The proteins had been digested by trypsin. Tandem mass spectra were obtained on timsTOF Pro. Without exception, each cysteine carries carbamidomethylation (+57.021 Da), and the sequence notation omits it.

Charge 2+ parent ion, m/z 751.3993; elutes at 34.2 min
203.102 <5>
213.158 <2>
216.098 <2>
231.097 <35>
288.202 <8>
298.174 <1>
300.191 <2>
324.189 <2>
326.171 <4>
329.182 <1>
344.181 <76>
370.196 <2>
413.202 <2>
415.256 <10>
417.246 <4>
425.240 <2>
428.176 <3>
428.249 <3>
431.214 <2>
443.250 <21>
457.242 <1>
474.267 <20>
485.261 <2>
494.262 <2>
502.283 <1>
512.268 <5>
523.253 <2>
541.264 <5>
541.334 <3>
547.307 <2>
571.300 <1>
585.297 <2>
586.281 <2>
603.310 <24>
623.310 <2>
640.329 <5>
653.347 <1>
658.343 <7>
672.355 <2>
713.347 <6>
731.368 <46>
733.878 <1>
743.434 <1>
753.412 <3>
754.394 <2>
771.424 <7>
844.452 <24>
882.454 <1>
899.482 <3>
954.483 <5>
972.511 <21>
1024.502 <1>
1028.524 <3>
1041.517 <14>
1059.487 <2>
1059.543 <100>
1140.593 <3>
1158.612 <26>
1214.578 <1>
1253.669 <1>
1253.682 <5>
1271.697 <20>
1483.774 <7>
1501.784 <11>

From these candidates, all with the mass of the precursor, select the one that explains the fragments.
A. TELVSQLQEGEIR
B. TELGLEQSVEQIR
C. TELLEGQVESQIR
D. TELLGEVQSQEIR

TELVSQLQEGEIR, choice A.

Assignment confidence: 0.99
Explained peaks: 203.102 a2 | 213.158 int LV | 216.098 int SQ | 231.097 b2 | 288.202 y2 | 300.191 int LVS | 326.171 b3-H2O | 329.182 int SQL | 344.181 b3 | 415.256 a4 | 417.246 y3 | 425.240 b4-H2O | 428.249 int LVSQ | 443.250 b4 | 457.242 y4-NH3 | 474.267 y4 | 512.268 b5-H2O | 571.300 y10-NH3 2+ | 585.297 y5-H2O | 586.281 y5-NH3 | 603.310 y5 | 640.329 b6-H2O | 658.343 b6 | 731.368 y6 | 743.434 a7 | 753.412 b7-H2O | 754.394 b7-NH3 | 771.424 b7 | 844.452 y7 | 882.454 b8-NH3 | 899.482 b8 | 972.511 y8 | 1028.524 b9 | 1059.543 y9 | 1140.593 y10-H2O | 1158.612 y10 | 1253.682 y11-H2O | 1271.697 y11 | 1501.784 precursor